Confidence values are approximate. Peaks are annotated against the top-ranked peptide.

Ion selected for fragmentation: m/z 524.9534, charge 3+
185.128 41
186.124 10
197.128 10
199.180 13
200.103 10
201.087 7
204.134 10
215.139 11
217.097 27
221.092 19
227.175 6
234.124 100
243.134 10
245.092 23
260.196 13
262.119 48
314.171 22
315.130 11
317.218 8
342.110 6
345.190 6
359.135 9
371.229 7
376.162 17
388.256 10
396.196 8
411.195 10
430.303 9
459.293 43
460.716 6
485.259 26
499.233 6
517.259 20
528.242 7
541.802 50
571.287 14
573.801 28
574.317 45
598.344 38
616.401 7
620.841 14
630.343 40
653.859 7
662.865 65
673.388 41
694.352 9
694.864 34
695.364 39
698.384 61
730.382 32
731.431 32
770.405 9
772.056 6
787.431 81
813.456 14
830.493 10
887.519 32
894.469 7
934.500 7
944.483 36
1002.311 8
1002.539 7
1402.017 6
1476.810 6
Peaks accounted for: 185.128 is b2+, 314.171 is b3+, 345.190 is y3-CH4SO+, 396.196 is y6++, 460.716 is y7++, 485.259 is y8-CH4SO++, 517.259 is y8++, 541.802 is y9-CH4SO++, 571.287 is y5-CH4SO+, 573.801 is y9++, 574.317 is b10-NH3++, 598.344 is y10-CH4SO++, 630.343 is y10++, 662.865 is y11-CH4SO++, 694.864 is y11++, 695.364 is y11++ isotope, 698.384 is y12-CH4SO++, 730.382 is y12++
ID: LAELIIERPESM(+15.99)R (firm, 99%)
Modified residues: oxidation on M12
Elemental formula: C67H117N19O22S
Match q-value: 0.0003
Source protein: Ribonuclease G (cafA, Q8KAA6)
Taxon: Chlorobaculum tepidum
Probable co-eluting peptide: YGVDSVIIGK (2+, m/z 525.80): 204.134 is y2+, 221.092 is b2+, 317.218 is y3+, 430.303 is y4+, 616.401 is y6+, 731.431 is y7+, 830.493 is y8+, 887.519 is y9+

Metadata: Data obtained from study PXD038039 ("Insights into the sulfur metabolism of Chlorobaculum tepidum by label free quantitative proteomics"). The sample under study is from Chlorobaculum tepidum TLS. Experimental condition: material: whole cell lysate; time: 40 hours post incubation. For digestion, trypsin was used. Peptides were fragmented with HCD.